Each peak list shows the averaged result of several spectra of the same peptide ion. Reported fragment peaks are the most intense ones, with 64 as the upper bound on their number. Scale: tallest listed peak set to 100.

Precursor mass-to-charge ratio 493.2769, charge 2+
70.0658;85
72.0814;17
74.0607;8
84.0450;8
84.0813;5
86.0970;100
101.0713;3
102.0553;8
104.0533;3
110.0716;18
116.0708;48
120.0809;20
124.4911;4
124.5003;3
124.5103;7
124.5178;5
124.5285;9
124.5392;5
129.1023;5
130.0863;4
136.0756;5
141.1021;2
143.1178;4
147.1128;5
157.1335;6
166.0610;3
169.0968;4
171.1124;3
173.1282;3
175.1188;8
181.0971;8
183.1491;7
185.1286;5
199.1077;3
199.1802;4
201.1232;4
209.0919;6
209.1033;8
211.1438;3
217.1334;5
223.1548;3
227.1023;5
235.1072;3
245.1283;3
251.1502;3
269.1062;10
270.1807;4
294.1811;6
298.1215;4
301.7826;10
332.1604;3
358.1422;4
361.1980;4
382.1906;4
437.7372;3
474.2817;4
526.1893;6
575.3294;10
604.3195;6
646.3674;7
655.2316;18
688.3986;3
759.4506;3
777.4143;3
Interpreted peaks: y1 = 175.1188; y2 = 361.1980; y3 = 474.2817; y4 = 575.3294; y5 = 646.3674; y6 = 759.4506; b2 = 227.1023; b2-18 = 209.0919; a1 = 102.0553; a2 = 199.1077; int LA-28 = 157.1335; int PL-28 = 183.1491; int LA = 185.1286; int PL = 211.1438; imm(P) = 70.0658; imm(T) = 74.0607; imm(E-18) = 84.0450; imm(L/I) = 86.0970
Rank 1: EPLATLWR
Estimated confidence: near certain
Calculated mass: 984.5393 Da; Explained intensity: 47%; Bonds covered: 6 of 7

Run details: The sample was obtained from Escherichia coli. The spectra were recorded with HCD fragmentation.